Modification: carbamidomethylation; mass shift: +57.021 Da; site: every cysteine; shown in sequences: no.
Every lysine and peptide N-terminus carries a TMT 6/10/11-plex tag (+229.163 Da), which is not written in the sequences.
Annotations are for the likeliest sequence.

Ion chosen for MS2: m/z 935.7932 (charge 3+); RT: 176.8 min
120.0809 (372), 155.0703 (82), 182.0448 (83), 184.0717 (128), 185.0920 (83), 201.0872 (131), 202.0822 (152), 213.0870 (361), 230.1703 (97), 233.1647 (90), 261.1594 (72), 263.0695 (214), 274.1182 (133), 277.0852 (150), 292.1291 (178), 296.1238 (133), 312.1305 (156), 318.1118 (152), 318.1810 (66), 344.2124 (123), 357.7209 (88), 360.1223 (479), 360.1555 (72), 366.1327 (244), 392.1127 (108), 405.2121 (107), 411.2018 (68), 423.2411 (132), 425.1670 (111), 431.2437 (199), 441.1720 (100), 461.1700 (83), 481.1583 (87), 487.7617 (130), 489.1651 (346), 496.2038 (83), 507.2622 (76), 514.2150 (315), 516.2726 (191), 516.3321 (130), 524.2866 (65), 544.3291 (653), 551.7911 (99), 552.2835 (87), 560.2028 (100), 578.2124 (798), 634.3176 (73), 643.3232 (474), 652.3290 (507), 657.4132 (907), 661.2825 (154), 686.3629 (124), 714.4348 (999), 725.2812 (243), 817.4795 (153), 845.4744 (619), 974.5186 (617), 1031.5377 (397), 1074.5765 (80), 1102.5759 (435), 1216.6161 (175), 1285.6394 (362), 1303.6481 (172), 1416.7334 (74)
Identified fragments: y3 366.1327 | y4 481.1583 | y5 578.2124 | y6 725.2812 | b1 344.2124 | b2 431.2437 | b3 544.3291 | b4 657.4132 | b5 714.4348 | b6 845.4744 | b7 974.5186 | b8 1031.5377 | b9 1102.5759 | b10 1216.6161 | b11 1303.6481 | b12 1416.7334 | y2-H2O 201.0872 | y5-CH4SO 514.2150 | y5-H2O 560.2028 | y6-CH4SO 661.2825 | b11-H2O 1285.6394 | a3 516.3321 | a6 817.4795 | a9 1074.5765 | NS-H2O internal 184.0717 | PD-CO internal 185.0920 | NS internal 202.0822 | PD internal 213.0870 | IF-CO internal 233.1647 | IF internal 261.1594 | DM[Oxidation] internal 263.0695 | FSG-H2O internal 274.1182 | M[Oxidation]E internal 277.0852 | FSG internal 292.1291 | GME internal 318.1118 | GFL internal 318.1810 | PDM[Oxidation] internal 360.1223 | FPD internal 360.1555 | DM[Oxidation]E internal 392.1127 | IFSG internal 405.2121 | PDM[Oxidation]E internal 489.1651 | imm(F) 120.0809 | whole tag 230.1703
Putative peptide: NSLLGMEGANSIFSGFLLFPDM[Oxidation]EA
Probability: 99%
PTMs: oxidation on M22; Molecular formula: C123[13C]4H194N27[15N]O39S2; Theoretical neutral mass: 2804.3604 Da; Mass error: -0.9 ppm; Bond coverage: 16 of 23; Source protein: Complement C1q subcomponent subunit B (C1QB, P02746); Protein positions: 230-253; Measured neutral mass: 2804.358 Da; Order taken from the database: F13-L18, M22-A24

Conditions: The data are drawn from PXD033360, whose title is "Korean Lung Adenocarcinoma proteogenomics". The analysed material came from Homo sapiens. Experimental condition: material: lung tissue; clinical group: never-smoker lung adenocarcinoma without EGFR or ALK alteration; extract: tryptic peptides, high-pH reversed-phase fraction, global proteome; fraction: 10. Digestion of the proteins employed trypsin. Spectra from Q Exactive, fragmentation method HCD.